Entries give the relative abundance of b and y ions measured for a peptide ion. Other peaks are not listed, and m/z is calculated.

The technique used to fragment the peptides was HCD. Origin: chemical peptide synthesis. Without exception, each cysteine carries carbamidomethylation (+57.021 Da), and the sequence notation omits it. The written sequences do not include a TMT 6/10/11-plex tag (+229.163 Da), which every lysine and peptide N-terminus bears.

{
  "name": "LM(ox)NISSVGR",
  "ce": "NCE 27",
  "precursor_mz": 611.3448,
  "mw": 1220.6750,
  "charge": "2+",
  "peakList": [[175.119, 100, "y(1)"], [232.140, 18, "y(2)"], [331.209, 15, "y(3)"], [343.254, 90, "b(1)"], [418.241, 12, "y(4)"], [490.290, 15, "b(2)"], [505.273, 26, "y(5)"], [604.333, 90, "b(3)"], [618.357, 15, "y(6)"], [717.417, 24, "b(4)"], [732.400, 15, "y(7)"], [804.449, 11, "b(5)"], [879.435, 29, "y(8)"], [990.549, 16, "b(7)"], [1047.571, 20, "b(8)"]]
}

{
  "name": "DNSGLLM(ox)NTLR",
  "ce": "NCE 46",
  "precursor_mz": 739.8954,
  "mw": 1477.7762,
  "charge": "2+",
  "peakList": [[175.119, 86, "y(1)"], [288.203, 28, "y(2)"], [345.197, 53, "b(1)"], [389.251, 8, "y(3)"], [459.240, 20, "b(2)"], [503.294, 15, "y(4)"], [546.272, 20, "b(3)"], [603.294, 100, "b(4)"], [716.378, 98, "b(5)"], [829.462, 30, "b(6)"]]
}

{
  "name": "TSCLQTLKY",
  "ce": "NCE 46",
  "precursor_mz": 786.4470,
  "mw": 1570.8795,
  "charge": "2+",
  "peakList": [[331.218, 48, "b(1)"], [418.250, 44, "b(2)"], [539.339, 32, "y(2)"], [578.281, 100, "b(3)"], [652.423, 18, "y(3)"], [691.365, 41, "b(4)"], [753.471, 12, "y(4)"], [819.423, 64, "b(5)"], [881.529, 5, "y(5)"], [920.471, 21, "b(6)"], [1033.555, 5, "b(7)"]]
}

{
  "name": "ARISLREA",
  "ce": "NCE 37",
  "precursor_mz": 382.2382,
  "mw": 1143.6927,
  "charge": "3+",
  "peakList": [[229.158, 54, "b(2)^2+"], [285.700, 4, "b(3)^2+"], [288.161, 2, "y(5)^2+"], [301.207, 37, "b(1)"], [329.216, 53, "b(4)^2+"], [375.199, 22, "y(3)"], [385.758, 29, "b(5)^2+"], [422.754, 18, "y(7)^2+"], [457.308, 3, "b(2)"], [463.809, 2, "b(6)^2+"], [488.283, 41, "y(4)"], [575.315, 100, "y(5)"], [657.424, 3, "b(4)"], [688.399, 34, "y(6)"], [770.509, 5, "b(5)"]]
}

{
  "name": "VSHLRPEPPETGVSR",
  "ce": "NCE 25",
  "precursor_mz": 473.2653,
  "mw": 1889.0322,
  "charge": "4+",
  "peakList": [[175.119, 3, "y(1)"], [181.113, 1, "y(3)^2+"], [209.624, 1, "y(4)^2+"], [260.148, 14, "y(5)^2+"], [262.151, 12, "y(2)"], [277.168, 3, "b(3)^2+"], [350.208, 20, "b(7)^3+"], [361.219, 11, "y(3)"], [373.196, 3, "y(7)^2+"], [382.559, 100, "b(8)^3+"], [411.761, 5, "b(5)^2+"], [414.910, 5, "b(9)^3+"], [416.271, 1, "b(2)"], [418.241, 49, "y(4)"], [421.722, 5, "y(8)^2+"], [457.924, 20, "b(10)^3+"], [460.287, 1, "b(6)^2+"], [491.607, 5, "b(11)^3+"], [519.289, 65, "y(5)"], [524.809, 81, "b(7)^2+"], [553.330, 2, "b(3)"], [573.335, 79, "b(8)^2+"], [648.331, 15, "y(6)"], [686.383, 56, "b(10)^2+"], [736.907, 3, "b(11)^2+"], [745.384, 10, "y(7)"], [765.417, 5, "b(12)^2+"]]
}

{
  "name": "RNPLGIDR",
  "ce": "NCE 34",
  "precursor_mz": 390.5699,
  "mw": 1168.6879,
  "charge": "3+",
  "peakList": [[175.119, 63, "y(1)"], [193.639, 22, "b(1)^2+"], [250.661, 36, "b(2)^2+"], [290.146, 6, "y(2)"], [299.187, 7, "b(3)^2+"], [335.698, 5, "y(6)^2+"], [355.729, 10, "b(4)^2+"], [384.240, 23, "b(5)^2+"], [386.271, 5, "b(1)"], [403.230, 7, "y(3)"], [440.782, 12, "b(6)^2+"], [460.251, 100, "y(4)"], [498.295, 63, "b(7)^2+"], [500.314, 2, "b(2)"], [573.336, 12, "y(5)"], [670.388, 27, "y(6)"], [767.473, 4, "b(5)"], [784.431, 5, "y(7)"]]
}

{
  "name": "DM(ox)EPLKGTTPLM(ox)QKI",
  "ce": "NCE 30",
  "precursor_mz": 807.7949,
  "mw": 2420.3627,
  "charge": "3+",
  "peakList": [[345.197, 50, "b(1)"], [487.799, 30, "y(6)^2+"], [489.360, 20, "y(2)"], [594.839, 40, "b(6)^2+"], [617.418, 20, "y(3)"], [621.275, 30, "b(3)"], [623.349, 10, "b(7)^2+"], [673.873, 40, "b(8)^2+"], [724.397, 100, "b(9)^2+"], [764.454, 50, "y(4)"], [795.986, 10, "y(10)^2+"], [829.465, 20, "b(11)^2+"], [901.055, 40, "y(12)^2+"], [974.591, 30, "y(6)"], [1039.094, 10, "y(14)^2+"]]
}

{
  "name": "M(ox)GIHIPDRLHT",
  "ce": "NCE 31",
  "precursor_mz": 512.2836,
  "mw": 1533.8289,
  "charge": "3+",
  "peakList": [[120.066, 1, "y(1)"], [257.124, 1, "y(2)"], [342.689, 88, "b(4)^2+"], [369.698, 12, "y(6)^2+"], [399.231, 11, "b(5)^2+"], [426.240, 4, "y(7)^2+"], [434.227, 2, "b(2)"], [494.770, 1, "y(8)^2+"], [526.310, 3, "y(4)"], [547.311, 20, "b(3)"], [583.321, 1, "b(8)^2+"], [641.337, 2, "y(5)"], [684.370, 23, "b(4)"], [708.393, 1, "b(10)^2+"], [738.389, 100, "y(6)"], [797.454, 2, "b(5)"], [851.473, 8, "y(7)"], [988.532, 1, "y(8)"]]
}

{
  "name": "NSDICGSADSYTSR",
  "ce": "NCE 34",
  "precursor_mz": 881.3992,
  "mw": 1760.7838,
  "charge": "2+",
  "peakList": [[175.119, 24, "y(1)"], [262.151, 6, "y(2)"], [344.213, 26, "b(1)"], [363.199, 5, "y(3)"], [431.245, 11, "b(2)"], [526.262, 4, "y(4)"], [546.272, 84, "b(3)"], [613.294, 100, "y(5)"], [659.356, 20, "b(4)"], [728.321, 5, "y(6)"], [799.358, 4, "y(7)"], [819.387, 13, "b(5)"], [876.408, 7, "b(6)"], [886.390, 4, "y(8)"], [943.412, 10, "y(9)"], [963.440, 6, "b(7)"], [1034.477, 5, "b(8)"], [1103.442, 12, "y(10)"], [1149.504, 31, "b(9)"], [1216.526, 19, "y(11)"], [1236.536, 5, "b(10)"], [1331.553, 4, "y(12)"], [1399.600, 2, "b(11)"], [1418.585, 5, "y(13)"], [1500.647, 1, "b(12)"], [1587.679, 2, "b(13)"]]
}

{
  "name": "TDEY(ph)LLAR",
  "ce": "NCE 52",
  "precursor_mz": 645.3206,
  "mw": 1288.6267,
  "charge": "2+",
  "peakList": [[175.119, 100, "y(1)"], [246.156, 30, "y(2)"], [331.218, 14, "b(1)"], [359.240, 9, "y(3)"], [446.245, 78, "b(2)"], [472.324, 6, "y(4)"], [575.287, 98, "b(3)"], [715.354, 3, "y(5)"], [818.317, 21, "b(4)"], [844.396, 4, "y(6)"], [931.401, 2, "b(5)"]]
}